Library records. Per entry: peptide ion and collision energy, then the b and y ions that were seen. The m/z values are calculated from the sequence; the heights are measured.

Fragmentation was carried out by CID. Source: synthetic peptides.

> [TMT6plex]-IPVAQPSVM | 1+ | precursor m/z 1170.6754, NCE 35
738.471/999 <b5>|1021.624/619 <b8>|828.428/579 <y8>|610.413/220 <b4>|922.556/170 <b7>|539.375/160 <b3>|
343.254/90 <b1>|433.212/80 <y4>|561.270/30 <y5>|440.307/20 <b2>|632.307/20 <y6>|835.524/20 <b6>

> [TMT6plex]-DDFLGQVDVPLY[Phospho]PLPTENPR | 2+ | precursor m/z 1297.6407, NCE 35
1218.620/999 <b9>|1119.552/829 <b8>|1376.661/819 <y11>|1475.729/500 <y12>|1279.608/440 <y10>|923.495/280 <y8>|
1166.524/180 <y9>|713.358/170 <y6>|905.457/170 <b6>|1004.525/140 <b7>|1590.756/120 <y13>|460.224/110 <b2>|
720.377/110 <b4>|1671.787/110 <b12>|777.398/70 <b5>|607.292/60 <b3>|1689.825/60 <y14>|1881.924/60 <b14>|
1874.905/50 <y16>|386.215/40 <y3>|1125.546/40 <y19(2+)>|1428.757/40 <b11>|994.498/30 <y17(2+)>|937.956/20 <y16(2+)>|
1068.032/20 <y18(2+)>|1817.883/20 <y15>|515.257/10 <y4>|738.368/10 <y12(2+)>|845.416/10 <y14(2+)>|909.445/10 <y15(2+)>|
1315.673/10 <b10>|1987.989/10 <y17>

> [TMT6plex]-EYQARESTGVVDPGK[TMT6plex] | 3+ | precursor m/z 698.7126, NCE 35
782.894/999 <b12(2+)>|530.350/410 <y3>|675.846/60 <b10(2+)>|376.276/50 <y1>|725.380/50 <b11(2+)>|626.312/30 <b9(2+)>|
433.297/20 <y2>|645.377/20 <y4>|868.462/20 <y14(2+)>|359.213/10 <b1>|503.761/10 <b6(2+)>|609.332/10 <y10(2+)>|
650.335/10 <b3>|1564.781/10 <b12>

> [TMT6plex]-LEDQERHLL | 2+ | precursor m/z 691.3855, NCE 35
587.324/999 <b3>|795.447/719 <y6>|625.838/460 <b8(2+)>|538.346/250 <y4>|844.425/210 <b5>|500.767/200 <b6(2+)>|
569.296/200 <b7(2+)>|472.297/170 <b2>|1039.517/140 <y8>|910.474/130 <y7>|1000.526/130 <b6>|382.245/90 <y3>|
343.254/80 <b1>|667.389/60 <y5>|715.382/60 <b4>|520.262/20 <y8(2+)>|1137.585/10 <b7>

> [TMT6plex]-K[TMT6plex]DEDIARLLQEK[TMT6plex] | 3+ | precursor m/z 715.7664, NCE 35
600.387/999 <y8(2+)>|946.525/470 <b4>|702.455/250 <b2>|376.276/150 <y1>|657.901/140 <y9(2+)>|643.877/130 <b7(2+)>|
859.545/110 <y5>|885.512/110 <b11(2+)>|633.377/100 <y3>|473.766/90 <b4(2+)>|746.461/70 <y4>|779.936/70 <y11(2+)>|
700.419/60 <b8(2+)>|505.318/50 <y2>|587.428/50 <b1>|351.731/40 <b2(2+)>|820.990/40 <b10(2+)>|831.498/40 <b3>|
508.327/20 <y6(2+)>|530.308/20 <b5(2+)>|565.827/20 <b6(2+)>|756.961/20 <b9(2+)>|1199.767/20 <y8>|416.252/10 <b3(2+)>|
543.845/10 <y7(2+)>|1086.683/10 <y7>|1286.747/10 <b7>

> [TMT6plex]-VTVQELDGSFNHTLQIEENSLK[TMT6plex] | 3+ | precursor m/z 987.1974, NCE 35
949.994/999 <b15(2+)>|1014.567/779 <b7>|948.520/626 <y6>|778.899/505 <b12(2+)>|829.423/494 <b13(2+)>|376.276/472 <y1>|
1061.604/461 <y7>|1302.747/406 <y9>|1189.663/384 <y8>|1071.588/340 <b8>|819.477/329 <y5>|885.965/329 <b14(2+)>|
973.513/329 <y15(2+)>|1403.794/307 <y10>|1135.579/296 <b18(2+)>|899.540/285 <b6>|786.456/263 <b5>|1419.732/263 <b11>|
690.435/209 <y4>|1236.116/198 <b20(2+)>|1006.536/187 <b16(2+)>|489.360/176 <y2>|945.002/176 <y14(2+)>|1071.057/176 <b17(2+)>|
576.392/165 <y3>|1316.177/165 <y21(2+)>|1158.620/143 <b9>|1216.119/143 <y19(2+)>|329.239/132 <b1>|657.413/132 <b4>|
770.930/132 <y11(2+)>|529.355/121 <b3>|1031.026/99 <y16(2+)>|1192.600/99 <b19(2+)>|827.952/88 <y12(2+)>|901.486/77 <y13(2+)>|
1292.658/77 <b21(2+)>|1152.089/66 <y18(2+)>|1556.791/66 <b12>|430.286/55 <b2>|702.401/55 <y10(2+)>|1265.653/55 <y20(2+)>|
1305.689/55 <b10>|474.764/33 <y6(2+)>|531.306/33 <y7(2+)>|595.335/33 <y8(2+)>|651.877/33 <y9(2+)>|1540.853/33 <y11>|
1654.896/11 <y12>|1770.922/11 <b14>

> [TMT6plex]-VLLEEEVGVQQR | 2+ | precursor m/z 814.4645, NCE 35
1299.690/999 <y11>|442.323/809 <b2>|942.535/809 <b6>|684.449/779 <b4>|686.394/779 <y6>|944.480/719 <y8>|
1073.522/679 <y9>|329.239/669 <b1>|1186.606/649 <y10>|555.407/619 <b3>|587.326/509 <y5>|1041.603/460 <b7>|
1098.624/340 <b8>|1197.693/330 <b9>|431.236/140 <y3>|1325.751/130 <b10>|1453.810/110 <b11>|530.305/100 <y4>|
303.178/40 <y2>|472.743/10 <y8(2+)>

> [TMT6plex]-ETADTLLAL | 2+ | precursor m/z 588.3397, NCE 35
973.540/999 <b7>|316.223/856 <y3>|429.307/713 <y4>|860.456/713 <b6>|531.298/428 <b3>|203.139/285 <y2>

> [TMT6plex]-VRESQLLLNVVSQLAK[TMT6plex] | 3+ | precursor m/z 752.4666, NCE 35
691.422/999 <b10(2+)>|905.043/749 <b14(2+)>|775.488/639 <y5>|740.956/609 <b11(2+)>|641.888/559 <b9(2+)>|376.276/509 <y1>|
447.313/509 <y2>|848.501/420 <b13(2+)>|940.562/380 <b15(2+)>|874.556/340 <y6>|784.472/330 <b12(2+)>|560.397/300 <y3>|
688.456/300 <y4>|584.866/210 <b8(2+)>|528.324/150 <b7(2+)>|713.963/130 <y11(2+)>|657.421/110 <y10(2+)>|701.414/90 <b4>|
973.624/70 <y7>|1055.641/70 <b7>|1087.667/70 <y8>|1168.725/60 <b8>|243.174/50 <b2(2+)>|471.782/50 <b6(2+)>|
600.879/50 <y9(2+)>|829.473/50 <b5>|964.081/50 <y15(2+)>|344.731/40 <y4(2+)>|544.337/40 <y8(2+)>|614.382/40 <b3>|
777.993/40 <y12(2+)>|886.030/40 <y14(2+)>|1282.768/40 <b9>|329.239/30 <b1>|487.316/30 <y7(2+)>|942.557/30 <b6>|
1381.836/30 <b10>|388.247/20 <y5(2+)>|437.782/20 <y6(2+)>|821.509/20 <y13(2+)>|1200.751/20 <y9>|1480.905/20 <b11>|
415.240/10 <b5(2+)>|1313.835/10 <y10>

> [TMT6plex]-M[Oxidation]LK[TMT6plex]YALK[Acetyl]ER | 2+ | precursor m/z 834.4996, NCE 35
1493.880/999 <b8>|747.444/859 <b8(2+)>|646.400/829 <y8(2+)>|821.452/769 <y6>|1291.794/629 <y8>|658.388/579 <y5>|
682.922/559 <b7(2+)>|474.267/529 <y3>|1178.709/529 <y7>|587.351/370 <y4>|589.858/290 <y7(2+)>|847.548/290 <b3>|
1194.732/270 <b6>|377.206/230 <b1>|1010.611/190 <b4>|1081.648/190 <b5>|1364.838/170 <b7>|490.290/160 <b2>|
304.162/150 <y2>|597.870/110 <b6(2+)>|505.809/30 <b4(2+)>|541.328/30 <b5(2+)>|411.229/20 <y6(2+)>

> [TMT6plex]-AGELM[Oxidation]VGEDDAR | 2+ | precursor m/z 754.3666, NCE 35
1262.577/999 <b10>|246.156/714 <y2>|361.183/285 <y3>|1147.550/285 <b9>|487.271/143 <b3>

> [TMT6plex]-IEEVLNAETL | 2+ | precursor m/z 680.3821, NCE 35
1127.615/999 <b8>|998.572/526 <b7>|813.492/473 <b5>|927.535/473 <b6>|233.150/316 <y2>|700.408/316 <b4>|
547.272/210 <y5>|601.339/210 <b3>|362.192/158 <y3>|660.356/158 <y6>|433.229/105 <y4>